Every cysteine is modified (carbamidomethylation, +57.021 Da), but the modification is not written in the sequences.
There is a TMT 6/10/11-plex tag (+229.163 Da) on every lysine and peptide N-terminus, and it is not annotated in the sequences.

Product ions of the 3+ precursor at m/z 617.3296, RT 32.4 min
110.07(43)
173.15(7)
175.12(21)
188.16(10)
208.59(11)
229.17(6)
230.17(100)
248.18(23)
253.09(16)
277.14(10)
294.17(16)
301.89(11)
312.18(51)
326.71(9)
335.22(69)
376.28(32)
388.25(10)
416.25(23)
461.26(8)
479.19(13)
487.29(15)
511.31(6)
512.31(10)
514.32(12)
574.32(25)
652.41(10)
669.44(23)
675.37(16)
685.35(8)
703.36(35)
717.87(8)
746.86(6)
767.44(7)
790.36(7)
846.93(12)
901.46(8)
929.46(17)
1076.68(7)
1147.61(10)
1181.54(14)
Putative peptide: WASEPEHDHRK (0.99)
Calculated monoisotopic mass: 1848.9637 Da
Matched intensity: 72%
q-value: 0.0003
Protein match: Cytochrome c1, heme protein, mitochondrial (Cyc1, Q9D0M3)
Protein positions: 276-286
Taxon: Mus musculus
Residues whose order the peaks leave open: P5-E6, H7-D8, H9-R10
Peaks accounted for:
- 376.28: y1+
- 669.44: y3+
- 335.22: y3++
- 461.26: y5++
- 1147.61: y7+
- 717.87: y10++
- 416.25: b1+
- 487.29: b2+
- 574.32: b3+
- 703.36: b4+
- 929.46: b6+
- 1181.54: b8+
- 652.41: y3-NH3+
- 326.71: y3-NH3++
- 767.44: y4-NH3+
- 685.35: b4-H2O+
- 388.25: a1+
- 675.37: a4+
- 901.46: a6+
- 253.09: int HD
- 294.17: int HR
- 479.19: int PEHD
- 110.07: Imm-H
- 230.17: tag ion

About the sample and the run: The sample material stems from Mus musculus. Sample details: material: heart; mixed conditions: sexes and strains or genotypes in one TMT set; fraction: 3. Enzyme used for proteolysis: trypsin. Fragmentation by HCD; spectra measured on Q Exactive HF.